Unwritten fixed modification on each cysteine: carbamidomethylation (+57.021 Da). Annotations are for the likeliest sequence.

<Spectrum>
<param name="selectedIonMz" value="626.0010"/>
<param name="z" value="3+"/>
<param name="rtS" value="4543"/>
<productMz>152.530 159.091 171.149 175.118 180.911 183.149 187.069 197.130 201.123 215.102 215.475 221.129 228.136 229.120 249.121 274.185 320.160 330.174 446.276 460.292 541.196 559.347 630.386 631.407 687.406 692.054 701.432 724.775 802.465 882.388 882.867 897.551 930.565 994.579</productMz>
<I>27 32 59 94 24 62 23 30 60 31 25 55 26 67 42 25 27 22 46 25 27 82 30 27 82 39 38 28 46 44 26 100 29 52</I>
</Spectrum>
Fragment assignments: y1 = 175.118 | y2 = 274.185 | y4 = 446.276 | y5 = 559.347 | y6 = 687.406 | y8 = 897.551 | b2 = 229.120 | b7 = 882.388 | a2 = 201.123
Likeliest peptide: VEYDFDLPPIQLTAVR
Probability correct: 99%
Formula: C87H134N20O26; Calculated monoisotopic mass: 1874.9778 Da; Share of listed intensity explained: 41%; Source protein: Polyketide synthase Pks13 (pks13, I6X8D2); Taxon: Mycobacterium tuberculosis; Order taken from the database: V1-E2, Y3-L7, P9-I10, T13-A14

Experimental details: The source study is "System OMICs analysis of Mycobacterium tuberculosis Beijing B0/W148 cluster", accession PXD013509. Sample origin: Mycobacterium tuberculosis. The sample: material: cells; medium: Middlebrook 7H9 with OADC; extract: whole-cell lysate, in-gel trypsin digest. Proteolysis: trypsin. MS instrument: Q Exactive.